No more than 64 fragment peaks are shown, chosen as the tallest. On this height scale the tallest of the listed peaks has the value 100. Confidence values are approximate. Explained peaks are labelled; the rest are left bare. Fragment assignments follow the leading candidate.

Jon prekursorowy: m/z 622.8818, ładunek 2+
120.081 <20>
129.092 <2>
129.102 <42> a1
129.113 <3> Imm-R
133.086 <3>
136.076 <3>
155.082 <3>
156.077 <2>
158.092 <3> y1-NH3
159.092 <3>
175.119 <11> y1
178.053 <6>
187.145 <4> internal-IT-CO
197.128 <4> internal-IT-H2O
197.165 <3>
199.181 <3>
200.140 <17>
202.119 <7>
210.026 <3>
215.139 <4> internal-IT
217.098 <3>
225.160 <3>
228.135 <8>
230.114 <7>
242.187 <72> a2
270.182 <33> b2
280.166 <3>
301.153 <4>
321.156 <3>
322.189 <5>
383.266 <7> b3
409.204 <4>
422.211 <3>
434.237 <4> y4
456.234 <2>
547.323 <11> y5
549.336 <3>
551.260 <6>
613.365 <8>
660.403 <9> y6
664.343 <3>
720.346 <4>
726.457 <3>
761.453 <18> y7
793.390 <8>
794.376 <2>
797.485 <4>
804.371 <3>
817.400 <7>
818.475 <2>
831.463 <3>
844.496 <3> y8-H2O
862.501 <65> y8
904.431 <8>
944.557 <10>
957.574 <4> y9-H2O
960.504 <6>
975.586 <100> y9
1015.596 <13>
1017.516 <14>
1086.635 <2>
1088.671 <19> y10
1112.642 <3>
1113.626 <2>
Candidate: [Carbamidomethyl]-VLITTLITASR (fair)
Observed mass: 1243.749 Da

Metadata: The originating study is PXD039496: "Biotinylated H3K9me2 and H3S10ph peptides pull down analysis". Source organism: Mus musculus. The protein sample was treated with trypsin for digestion. Measurements were performed with Orbitrap Fusion Lumos as the instrument. Fragments with a clear isotope pattern were recalculated as singly charged ions.